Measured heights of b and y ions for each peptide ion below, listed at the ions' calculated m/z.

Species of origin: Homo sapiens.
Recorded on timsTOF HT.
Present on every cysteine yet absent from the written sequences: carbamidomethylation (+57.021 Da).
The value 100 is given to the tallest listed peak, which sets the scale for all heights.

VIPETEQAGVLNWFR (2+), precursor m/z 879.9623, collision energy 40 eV
508.2667 75 y3
622.3096 95 y4
669.3454 33 b6
735.3937 30 y5
834.4621 63 y6
868.4411 44 b8
891.4835 25 y7
925.4625 75 b9
962.5207 34 y8
1090.5792 49 y9
1219.6218 100 y10
1320.6696 58 y11

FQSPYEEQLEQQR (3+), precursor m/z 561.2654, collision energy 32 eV
276.1343 71 b2
303.1775 53 y2
363.1663 29 b3
431.2361 100 y3
460.2191 79 b4
560.2787 86 y4
623.2824 74 b5
660.3149 47 y10^2
673.3628 29 y5
703.8310 99 y11^2
752.3250 32 b6
801.4213 60 y6
881.3676 21 b7
930.4639 56 y7
1009.4261 46 b8

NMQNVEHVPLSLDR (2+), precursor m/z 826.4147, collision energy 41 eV
374.1493 54 b3
488.1922 41 b4
490.2620 17 y4
587.2606 24 b5
700.3988 100 y6
716.3032 21 b6
799.4672 32 y7
853.3621 26 b7
936.5261 24 y8
952.4305 35 b8
1065.5687 33 y9
1164.6372 41 y10
1278.6801 11 y11
1406.7386 33 y12

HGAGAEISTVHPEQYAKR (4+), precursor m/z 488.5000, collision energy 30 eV
374.2510 69 y3
394.1833 42 b5
446.2378 47 y7^2
514.7672 50 y8^2
523.2260 77 b6
614.8253 53 y10^2
665.3729 48 y5
779.4046 43 y13^2
794.4155 46 y6
891.4683 100 y7
1028.5272 23 y8

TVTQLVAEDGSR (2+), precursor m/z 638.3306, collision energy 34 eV
302.1711 56 b3
319.1725 72 y3
430.2296 52 b4
434.1994 67 y4
543.3137 72 b5
563.2420 60 y5
634.2791 37 y6
642.3821 37 b6
733.3475 60 y7
842.4618 34 b8
846.4316 100 y8
974.4902 21 y9
1075.5378 42 y10
1174.6062 33 y11

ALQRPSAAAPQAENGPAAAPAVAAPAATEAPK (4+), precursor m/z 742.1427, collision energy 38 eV
731.8735 44 b15^2
784.4199 40 y8
795.4471 55 b8
855.4570 34 y9
866.4843 43 b9
926.4942 100 y10
1091.5718 29 b24^2
1193.6525 22 y13

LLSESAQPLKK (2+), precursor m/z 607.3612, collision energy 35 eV
275.2078 69 y2
485.3446 45 y4
613.4032 40 y5
684.4403 22 y6
771.4723 49 y7
900.5149 100 y8
987.5469 60 y9

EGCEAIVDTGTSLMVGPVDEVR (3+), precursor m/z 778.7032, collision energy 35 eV
357.6927 86 y6^2
403.2299 100 y3
476.1446 77 b4
518.2569 52 y4
547.1817 29 b5
617.3253 58 y5
660.2657 67 b6
714.3781 40 y6
759.3342 75 b7
771.3995 58 y7
870.4680 37 y8
874.3611 67 b8
1001.5084 43 y9
1220.5100 72 b12
1333.5940 53 b13
1464.6345 57 b14

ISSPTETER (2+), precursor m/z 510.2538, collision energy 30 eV
201.1234 90 b2
405.2092 87 y3
534.2518 97 y4
635.2995 62 y5
732.3522 100 y6
819.3843 35 y7
906.4163 70 y8

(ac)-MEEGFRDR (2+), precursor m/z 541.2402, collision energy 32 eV
290.1459 100 y2
489.1650 90 b4
650.3369 38 y5
779.3795 100 y6
907.3615 91 b7
908.4221 100 y7